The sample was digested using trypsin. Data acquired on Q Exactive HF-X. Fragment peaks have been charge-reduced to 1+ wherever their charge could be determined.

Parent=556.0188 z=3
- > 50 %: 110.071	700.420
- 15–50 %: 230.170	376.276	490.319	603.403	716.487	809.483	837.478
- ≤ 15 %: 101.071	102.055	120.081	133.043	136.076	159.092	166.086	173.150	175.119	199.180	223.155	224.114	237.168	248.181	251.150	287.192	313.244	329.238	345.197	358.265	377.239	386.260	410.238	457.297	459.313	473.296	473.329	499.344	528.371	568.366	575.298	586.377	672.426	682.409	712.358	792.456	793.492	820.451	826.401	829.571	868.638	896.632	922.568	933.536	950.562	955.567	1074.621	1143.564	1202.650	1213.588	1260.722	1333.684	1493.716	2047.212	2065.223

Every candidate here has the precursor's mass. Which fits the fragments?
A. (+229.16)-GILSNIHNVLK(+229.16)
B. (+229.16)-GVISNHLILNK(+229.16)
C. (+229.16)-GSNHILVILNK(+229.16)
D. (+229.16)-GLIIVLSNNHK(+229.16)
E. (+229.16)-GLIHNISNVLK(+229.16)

Candidate B: (+229.16)-GVISNHLILNK(+229.16).

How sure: confident
Labelled peaks: 110.071 imm. H | 223.155 internal-HL-CO | 230.170 intact tag | 251.150 internal-HL | 287.192 b1 | 358.265 a2 | 376.276 y1 | 386.260 b2 | 410.238 b6-H2O++ | 473.296 y2-NH3 | 490.319 y2 | 499.344 b3 | 568.366 b4-H2O | 586.377 b4 | 603.403 y3 | 672.426 a5 | 682.409 b5-H2O | 700.420 b5 | 716.487 y4 | 809.483 a6 | 820.451 b6-NH3 | 829.571 y5 | 837.478 b6 | 922.568 a7 | 933.536 b7-NH3 | 950.562 b7